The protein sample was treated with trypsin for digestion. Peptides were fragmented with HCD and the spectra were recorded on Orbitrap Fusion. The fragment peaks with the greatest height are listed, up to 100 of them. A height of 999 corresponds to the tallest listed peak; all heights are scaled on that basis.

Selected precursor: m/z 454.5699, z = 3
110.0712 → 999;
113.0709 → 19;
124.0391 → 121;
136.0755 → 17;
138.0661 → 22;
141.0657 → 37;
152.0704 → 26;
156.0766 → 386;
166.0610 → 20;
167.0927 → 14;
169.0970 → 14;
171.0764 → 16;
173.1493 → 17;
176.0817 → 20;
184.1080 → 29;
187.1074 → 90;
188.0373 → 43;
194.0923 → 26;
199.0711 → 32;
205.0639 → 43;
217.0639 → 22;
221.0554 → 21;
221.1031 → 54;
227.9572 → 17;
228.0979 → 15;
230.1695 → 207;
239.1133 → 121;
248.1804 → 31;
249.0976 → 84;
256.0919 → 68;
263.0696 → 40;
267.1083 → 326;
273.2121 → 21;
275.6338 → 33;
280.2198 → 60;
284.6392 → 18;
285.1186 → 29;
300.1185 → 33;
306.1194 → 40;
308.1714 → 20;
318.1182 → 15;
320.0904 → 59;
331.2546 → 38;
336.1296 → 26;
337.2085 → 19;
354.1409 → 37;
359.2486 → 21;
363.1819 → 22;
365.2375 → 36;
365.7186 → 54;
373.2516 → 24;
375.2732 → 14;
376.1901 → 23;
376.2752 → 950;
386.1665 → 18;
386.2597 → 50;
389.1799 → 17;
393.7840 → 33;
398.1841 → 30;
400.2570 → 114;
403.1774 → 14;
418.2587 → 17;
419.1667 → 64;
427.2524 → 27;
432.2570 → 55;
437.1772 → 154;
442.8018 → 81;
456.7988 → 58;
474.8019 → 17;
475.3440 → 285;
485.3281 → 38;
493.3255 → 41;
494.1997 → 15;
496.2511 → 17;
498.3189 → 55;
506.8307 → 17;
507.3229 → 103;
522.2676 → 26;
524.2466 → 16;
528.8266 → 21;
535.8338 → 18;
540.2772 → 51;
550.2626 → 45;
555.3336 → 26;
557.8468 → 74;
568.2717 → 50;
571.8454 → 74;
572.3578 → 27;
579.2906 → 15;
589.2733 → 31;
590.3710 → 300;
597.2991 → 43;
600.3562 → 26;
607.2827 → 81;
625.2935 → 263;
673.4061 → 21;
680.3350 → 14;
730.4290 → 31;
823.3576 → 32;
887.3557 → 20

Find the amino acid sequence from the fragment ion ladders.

Precursor (3+) at m/z 454.5699: neutral mass 1360.688 Da.

y series from the C-terminal end, starting value H2O + H+ (19.018):
y1 376.2752: +357.2574 = K(+229.16)
y2 475.3440: +99.0688 = V
y3 590.3710: +115.0270 = D
From the final y ion to the whole peptide (MH+): 771.32 = a gap (residues unknown)

b series from the N-terminal end, starting value H+ (1.007):
b2 267.1083: +266.1010 = a gap that fits E + H (order open)
b3 354.1409: +87.0326 = S
b5 568.2717: +214.1308 = a gap that fits L/I + T (order open)
b6 625.2935: +57.0218 = G
b8 887.3557: +262.0622 = a gap that fits D + M(+15.99), or M + M (order open)
Spacing between the final b ion and MH+ minus water: 456.33 = a gap that fits K(+229.16) + V (order open)

From b 625.2935, y 590.3710 and the neutral mass: 147.04 = M(+15.99)

Partial sequence: {266.1010}S{214.1308}GM[Oxidation]DVK[TMT6plex].

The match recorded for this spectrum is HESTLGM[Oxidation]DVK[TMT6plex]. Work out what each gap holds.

HE accounts for the 266.1010 gap (calc. 266.102).
TL accounts for the 214.1308 gap (calc. 214.132).
The peptide's calculated mass is 1360.686 Da.

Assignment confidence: confident
Fragment ions:
110.07,immonium H
205.06,int GM[Oxidation]
228.10,b4^2
230.17,cleaved tag
239.11,a2
249.10,b2-H2O
263.07,int M[Oxidation]D
267.11,b2
275.63,b5-H2O^2
284.64,b5^2
320.09,int GM[Oxidation]D
336.13,b3-H2O
354.14,b3
359.25,y1-NH3
376.28,y1
437.18,b4-H2O
475.34,y2
540.28,a5
550.26,b5-H2O
568.27,b5
572.36,y3-H2O
590.37,y3
597.30,a6
607.28,b6-H2O
625.29,b6
673.41,y4-CH4SO
730.43,y5-CH4SO
823.36,b8-CH4SO
887.36,b8